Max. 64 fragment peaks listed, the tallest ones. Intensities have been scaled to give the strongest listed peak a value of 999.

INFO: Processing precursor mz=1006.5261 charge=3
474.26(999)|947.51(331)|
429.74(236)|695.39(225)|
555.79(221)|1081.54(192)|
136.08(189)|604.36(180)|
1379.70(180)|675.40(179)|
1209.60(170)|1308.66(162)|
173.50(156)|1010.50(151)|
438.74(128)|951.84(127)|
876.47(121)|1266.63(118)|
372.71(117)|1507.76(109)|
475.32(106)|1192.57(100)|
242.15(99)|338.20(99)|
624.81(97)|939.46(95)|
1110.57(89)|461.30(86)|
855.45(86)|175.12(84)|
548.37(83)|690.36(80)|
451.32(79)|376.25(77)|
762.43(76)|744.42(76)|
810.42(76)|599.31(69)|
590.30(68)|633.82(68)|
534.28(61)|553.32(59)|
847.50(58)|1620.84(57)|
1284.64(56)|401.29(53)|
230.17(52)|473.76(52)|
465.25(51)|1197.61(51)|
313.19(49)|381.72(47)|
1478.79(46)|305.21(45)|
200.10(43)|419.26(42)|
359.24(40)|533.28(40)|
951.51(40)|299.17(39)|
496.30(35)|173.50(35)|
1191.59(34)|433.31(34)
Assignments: 175.12: y(1) | 359.24: y(3) | 496.30: y(4) | 553.32: y(5) | 695.39: y(7) | 810.42: y(8) | 939.46: y(9) | 1010.50: y(10) | 1081.54: y(11) | 1209.60: y(12) | 1308.66: y(13) | 1379.70: y(14) | 690.36: y(14)(2+) | 1507.76: y(15) | 1620.84: y(16) | 376.25: b(1) | 475.32: b(2) | 604.36: b(3) | 675.40: b(4) | 762.43: b(5) | 876.47: b(6) | 947.51: b(7) | 1110.57: b(8) | 1197.61: b(9) | 1284.64: b(10) | 1191.59: y(12)-H2O | 1192.57: y(12)-NH3 | 744.42: b(5)-H2O | 1266.63: b(10)-H2O | 200.10: internal QA | 242.15: internal LQ | 299.17: internal QAV | 313.19: internal LQA | 136.08: imm Y | 305.21: whole tag
Suggested sequence: (+304.21)-AVEASNAYSSILQAVQAAEDAAGHALR
Confidence: very high
Chemical formula: C123[13C]7H210N36[15N]2O44
Mass error: +0.9 ppm
Matched intensity: 53%
Cleavages seen: 24 of 26
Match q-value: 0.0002
Taxon: Rattus norvegicus
Neutral mass: 3016.556 Da
Order not shown by the fragments: A25-L26

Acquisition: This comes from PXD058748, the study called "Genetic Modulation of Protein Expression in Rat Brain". The sample was prepared from Rattus norvegicus. Recorded for this sample: material: whole brain. Protein cleavage by trypsin. Instrument = Orbitrap Fusion; fragmentation = HCD.